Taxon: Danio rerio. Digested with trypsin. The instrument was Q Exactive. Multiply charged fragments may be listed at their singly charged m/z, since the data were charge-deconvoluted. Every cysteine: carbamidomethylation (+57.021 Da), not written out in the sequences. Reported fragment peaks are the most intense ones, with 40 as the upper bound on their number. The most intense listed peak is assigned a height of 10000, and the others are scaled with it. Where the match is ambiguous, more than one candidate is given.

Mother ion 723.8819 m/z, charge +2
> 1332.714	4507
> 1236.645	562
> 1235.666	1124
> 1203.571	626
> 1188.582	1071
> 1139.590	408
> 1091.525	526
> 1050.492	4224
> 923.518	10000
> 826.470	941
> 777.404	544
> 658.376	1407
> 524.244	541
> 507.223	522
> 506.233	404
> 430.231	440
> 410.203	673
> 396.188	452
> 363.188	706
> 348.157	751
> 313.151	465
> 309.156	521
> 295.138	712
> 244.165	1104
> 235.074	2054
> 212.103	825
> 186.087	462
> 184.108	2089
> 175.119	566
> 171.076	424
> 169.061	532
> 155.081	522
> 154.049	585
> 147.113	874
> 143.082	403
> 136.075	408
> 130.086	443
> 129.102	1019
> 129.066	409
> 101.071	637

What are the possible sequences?
#1 NPPSQPPAPVVTDK: confident, 99%

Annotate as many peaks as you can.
[(147.113, "y1"), (363.188, "y3"), (658.376, "y6"), (826.470, "y8"), (923.518, "y9"), (1235.666, "y12"), (1332.714, "y13"), (212.103, "b2"), (309.156, "b3"), (396.188, "b4"), (524.244, "b5"), (129.102, "y1-18"), (130.086, "y1-17"), (506.233, "b5-18"), (507.223, "b5-17"), (184.108, "a2"), (295.138, "PSQ-18 internal"), (313.151, "PSQ internal"), (410.203, "PPSQ internal"), (101.071, "imm(Q)")]

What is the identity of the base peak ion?
m/z 923.518 = y9; the last 9 residues (PPAPVVTDK), charge 1+.

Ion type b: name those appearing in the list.
b2, b3, b4 and b5.